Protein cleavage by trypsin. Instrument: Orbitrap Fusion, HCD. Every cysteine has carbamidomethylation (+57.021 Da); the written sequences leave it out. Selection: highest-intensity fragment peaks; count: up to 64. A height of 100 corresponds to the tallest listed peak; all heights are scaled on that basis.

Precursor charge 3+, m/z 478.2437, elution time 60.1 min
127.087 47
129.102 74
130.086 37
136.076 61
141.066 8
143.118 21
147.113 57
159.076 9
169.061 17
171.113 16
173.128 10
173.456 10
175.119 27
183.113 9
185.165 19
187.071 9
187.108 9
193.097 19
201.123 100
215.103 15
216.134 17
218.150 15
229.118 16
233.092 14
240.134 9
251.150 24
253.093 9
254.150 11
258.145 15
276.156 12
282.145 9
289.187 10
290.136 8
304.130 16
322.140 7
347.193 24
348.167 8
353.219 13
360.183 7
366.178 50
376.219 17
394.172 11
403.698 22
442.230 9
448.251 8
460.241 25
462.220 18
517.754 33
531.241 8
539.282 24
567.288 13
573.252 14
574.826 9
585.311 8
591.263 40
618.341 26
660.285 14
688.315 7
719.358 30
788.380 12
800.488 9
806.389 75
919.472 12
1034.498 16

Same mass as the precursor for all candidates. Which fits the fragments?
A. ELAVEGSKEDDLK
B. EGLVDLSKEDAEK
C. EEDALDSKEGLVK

B: EGLVDLSKEDAEK. Matched b and y ions: 1 for A, 15 for B and 1 for C.

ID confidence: very strong
Peak assignments:
y1-H2O	129.102
y1-NH3	130.086
y1	147.113
a2	159.076
b2-H2O	169.061
b2	187.071
y2-H2O	258.145
y2	276.156
b3-H2O	282.145
y3	347.193
y6 2+	360.183
y7 2+	403.698
y8 2+	460.241
y4	462.220
y9 2+	517.754
y10 2+	567.288
y5-H2O	573.252
y5	591.263
y6	719.358
y7-H2O	788.380
y7	806.389
y8	919.472
y9	1034.498